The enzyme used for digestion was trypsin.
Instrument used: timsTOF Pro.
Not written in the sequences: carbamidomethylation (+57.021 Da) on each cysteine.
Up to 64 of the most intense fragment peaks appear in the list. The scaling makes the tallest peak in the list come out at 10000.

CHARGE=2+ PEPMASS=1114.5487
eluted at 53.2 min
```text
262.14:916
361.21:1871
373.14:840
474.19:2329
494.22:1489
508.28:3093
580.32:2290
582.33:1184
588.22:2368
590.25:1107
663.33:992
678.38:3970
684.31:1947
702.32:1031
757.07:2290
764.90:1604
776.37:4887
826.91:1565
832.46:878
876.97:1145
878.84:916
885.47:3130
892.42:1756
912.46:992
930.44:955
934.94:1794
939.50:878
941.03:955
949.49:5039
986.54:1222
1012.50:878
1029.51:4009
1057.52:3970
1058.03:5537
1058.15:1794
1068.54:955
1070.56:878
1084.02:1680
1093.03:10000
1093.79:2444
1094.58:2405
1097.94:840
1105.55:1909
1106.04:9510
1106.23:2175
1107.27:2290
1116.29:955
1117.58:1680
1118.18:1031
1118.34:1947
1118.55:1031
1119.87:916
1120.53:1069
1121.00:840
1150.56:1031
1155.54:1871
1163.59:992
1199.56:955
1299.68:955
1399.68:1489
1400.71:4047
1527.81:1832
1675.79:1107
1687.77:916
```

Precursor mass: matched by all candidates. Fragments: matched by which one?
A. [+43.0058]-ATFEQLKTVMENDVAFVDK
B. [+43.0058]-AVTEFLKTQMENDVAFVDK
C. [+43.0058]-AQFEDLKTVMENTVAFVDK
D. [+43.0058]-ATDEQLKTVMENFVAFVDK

Candidate D: [+43.0058]-ATDEQLKTVMENFVAFVDK. The b and y ions that match come to 5 for A, 6 for B, 5 for C and 15 for D.

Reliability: probable, 85%
Ions assigned:
262.14 → y2
361.21 → y3
508.28 → y4
588.22 → b5
678.38 → y6
702.32 → b12^2+
912.46 → b8-H2O
930.44 → b8
939.50 → y8
949.49 → y16^2+
1012.50 → b9-NH3
1029.51 → b9
1057.52 → y18^2+
1068.54 → y9
1105.55 → prec-H2O^2+
1106.04 → prec-NH3^2+
1199.56 → y10
1399.68 → y12
1527.81 → y13